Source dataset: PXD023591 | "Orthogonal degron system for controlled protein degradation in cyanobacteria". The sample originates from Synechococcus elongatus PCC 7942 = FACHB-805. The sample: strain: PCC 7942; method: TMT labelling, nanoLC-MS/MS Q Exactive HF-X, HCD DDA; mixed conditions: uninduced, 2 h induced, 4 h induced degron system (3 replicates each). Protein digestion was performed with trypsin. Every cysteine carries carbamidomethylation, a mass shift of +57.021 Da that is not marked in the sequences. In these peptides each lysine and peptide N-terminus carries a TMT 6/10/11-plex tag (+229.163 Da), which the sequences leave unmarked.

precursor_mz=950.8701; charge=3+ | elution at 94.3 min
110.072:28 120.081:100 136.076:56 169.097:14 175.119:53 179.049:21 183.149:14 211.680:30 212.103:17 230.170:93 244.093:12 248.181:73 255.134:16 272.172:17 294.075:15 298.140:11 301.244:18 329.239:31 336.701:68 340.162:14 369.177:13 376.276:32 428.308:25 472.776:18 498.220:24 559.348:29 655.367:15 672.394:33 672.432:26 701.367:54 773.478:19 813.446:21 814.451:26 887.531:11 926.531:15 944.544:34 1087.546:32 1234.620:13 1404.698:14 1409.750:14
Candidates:
1. VVMLTNGPAAQIGQILEVDFPRPR	90%
Monoisotopic mass: 2849.5789 Da | Error: +3.4 ppm | Source protein: Nitrate import ATP-binding protein NrtC (nrtC, P38045) | Residues the ladder does not order: P8-D19, F20-R22
Matched peaks: y1 at 175.119 | y2 at 272.172 | y5 at 672.394 | y5++ at 336.701 | b1 at 329.239 | b2 at 428.308 | b3 at 559.348 | b4 at 672.432 | b5 at 773.478 | b6 at 887.531 | b7 at 944.544 | y5-NH3 at 655.367 | y12-NH3 at 1409.750 | b7-H2O at 926.531 | a1 at 301.244 | int. PA at 169.097 | int. NGPA at 340.162 | F immonium at 120.081 | cleaved tag at 230.170